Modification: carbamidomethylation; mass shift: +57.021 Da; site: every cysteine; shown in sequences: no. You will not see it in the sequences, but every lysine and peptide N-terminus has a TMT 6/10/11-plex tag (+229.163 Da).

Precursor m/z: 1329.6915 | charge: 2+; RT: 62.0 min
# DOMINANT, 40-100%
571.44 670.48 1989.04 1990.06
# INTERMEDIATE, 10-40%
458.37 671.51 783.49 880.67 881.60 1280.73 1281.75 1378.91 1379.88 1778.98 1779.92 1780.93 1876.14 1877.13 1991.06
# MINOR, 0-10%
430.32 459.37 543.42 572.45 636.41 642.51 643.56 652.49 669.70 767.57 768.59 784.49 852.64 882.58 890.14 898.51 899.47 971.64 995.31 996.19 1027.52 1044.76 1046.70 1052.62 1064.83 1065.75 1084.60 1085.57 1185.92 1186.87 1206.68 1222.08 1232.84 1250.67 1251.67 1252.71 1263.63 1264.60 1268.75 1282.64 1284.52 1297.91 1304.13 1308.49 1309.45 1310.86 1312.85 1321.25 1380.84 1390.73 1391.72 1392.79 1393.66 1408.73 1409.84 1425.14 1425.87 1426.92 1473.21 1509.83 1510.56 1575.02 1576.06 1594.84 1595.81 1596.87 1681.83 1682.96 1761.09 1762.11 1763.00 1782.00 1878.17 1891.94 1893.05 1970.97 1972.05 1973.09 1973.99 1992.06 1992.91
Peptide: VELVPLPSWQPVGEN[Deamidated]FTLSCR
Estimated confidence: 98%
PTMs: deamidation on N15
Elemental formula: C118[13C]4H189N28[15N]O35S
Monoisotopic mass: 2657.3726 Da
Precursor error: -1.6 ppm
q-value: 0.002
Precursor neutral mass: 2657.368 Da
Stretches of unproven order: V1-E2, P11-V12, T17-R21
Ions assigned: 430.32 a2 | 458.37 b2 | 459.37 b2 isotope | 543.42 a3 | 571.44 b3 | 572.45 b3 isotope | 636.41 y5 | 642.51 a4 | 670.48 b4 | 671.51 b4 isotope | 767.57 b5 | 768.59 b5 isotope | 783.49 y6 | 784.49 y6 isotope | 852.64 a6 | 880.67 b6 | 881.60 b6 isotope | 890.14 y15++ | 898.51 y7 | 899.47 y7 isotope | 995.31 y17++ | 1027.52 y8 | 1064.83 b8 | 1065.75 b8 isotope | 1084.60 y9 | 1085.57 y9 isotope | 1232.84 b9-H2O | 1263.63 y11-NH3 | 1264.60 y11-NH3 isotope | 1280.73 y11 | 1281.75 y11 isotope | 1378.91 b10 | 1379.88 b10 isotope | 1390.73 y12-H2O | 1391.72 y12-NH3 | 1392.79 y12-NH3 isotope | 1408.73 y12 | 1409.84 y12 isotope | 1575.02 b12 | 1576.06 b12 isotope | 1594.84 y13 | 1595.81 y13 isotope | 1681.83 y14 | 1682.96 y14 isotope | 1761.09 b14 | 1762.11 b14 isotope | 1778.98 y15 | 1779.92 y15 isotope | 1876.14 b15 | 1877.13 b15 isotope | 1891.94 y16 | 1893.05 y16 isotope | 1972.05 y17-NH3 | 1973.09 y17-NH3 isotope | 1989.04 y17 | 1990.06 y17 isotope

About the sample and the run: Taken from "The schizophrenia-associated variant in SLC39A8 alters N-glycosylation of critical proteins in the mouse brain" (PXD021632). Organism: Mus musculus. The sample: material: cerebral cortex; time: adult; extract: N-glycopeptides (HILIC and multi-lectin enrichment, PNGase F deglycosylated); fraction: 13. Cleaved with trypsin. MS/MS on Orbitrap Fusion Lumos, fragmentation by CID. Fragments were measured at unit resolution, so match them within 0.5 m/z.